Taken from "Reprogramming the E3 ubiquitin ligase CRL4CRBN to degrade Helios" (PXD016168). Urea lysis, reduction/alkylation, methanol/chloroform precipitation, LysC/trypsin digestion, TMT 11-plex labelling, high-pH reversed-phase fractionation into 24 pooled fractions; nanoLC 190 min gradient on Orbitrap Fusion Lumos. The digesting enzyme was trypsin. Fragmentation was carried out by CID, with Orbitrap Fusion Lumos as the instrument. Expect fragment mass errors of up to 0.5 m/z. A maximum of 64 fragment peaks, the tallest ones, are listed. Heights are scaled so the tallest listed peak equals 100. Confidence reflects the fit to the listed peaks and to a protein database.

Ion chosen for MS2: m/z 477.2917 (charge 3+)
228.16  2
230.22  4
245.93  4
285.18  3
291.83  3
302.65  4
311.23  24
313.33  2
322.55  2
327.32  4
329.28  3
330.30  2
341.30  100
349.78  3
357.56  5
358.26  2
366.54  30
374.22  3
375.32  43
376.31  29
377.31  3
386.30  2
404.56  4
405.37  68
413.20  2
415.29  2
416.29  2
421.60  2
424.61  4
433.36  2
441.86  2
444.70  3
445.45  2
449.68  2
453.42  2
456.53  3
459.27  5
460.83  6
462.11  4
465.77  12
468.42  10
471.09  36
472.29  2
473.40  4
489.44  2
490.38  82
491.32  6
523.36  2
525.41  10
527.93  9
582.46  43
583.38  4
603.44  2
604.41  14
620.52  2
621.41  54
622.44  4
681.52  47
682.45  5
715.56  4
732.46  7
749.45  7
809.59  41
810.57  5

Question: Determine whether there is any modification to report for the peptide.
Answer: Yes, as follows: a TMT 6/10/11-plex tag on the N-terminus and a TMT 6/10/11-plex tag on K9.

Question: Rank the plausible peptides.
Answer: (tmt)-VPVGVQMNK(tmt) - very strong

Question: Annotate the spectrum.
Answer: 341.30 is b5²⁺, 490.38 is y2, 405.37 is b6²⁺, 621.41 is y3, 681.52 is b5, 582.46 is b4, 375.32 is y4²⁺, 809.59 is b6, 471.09 is b7²⁺, 376.31 is y1, 311.23 is y3²⁺, 604.41 is y3-NH3, 525.41 is b3, 527.93 is b8²⁺, 749.45 is y4, 491.32 is y2+i, 810.57 is b6+i, 682.45 is b5+i, 622.44 is y3+i, 583.38 is b4+i, 329.28 is b1, 377.31 is y1+i, 291.83 is b4²⁺, 453.42 is y6²⁺

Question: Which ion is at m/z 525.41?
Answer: m/z 525.41 corresponds to b3, i.e. the first 3 residues (VPV), charge 1+.

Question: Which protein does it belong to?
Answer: Embigin (EMB, Q6PCB8), residues 201 to 209.

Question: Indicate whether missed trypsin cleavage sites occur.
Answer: The peptide contains none.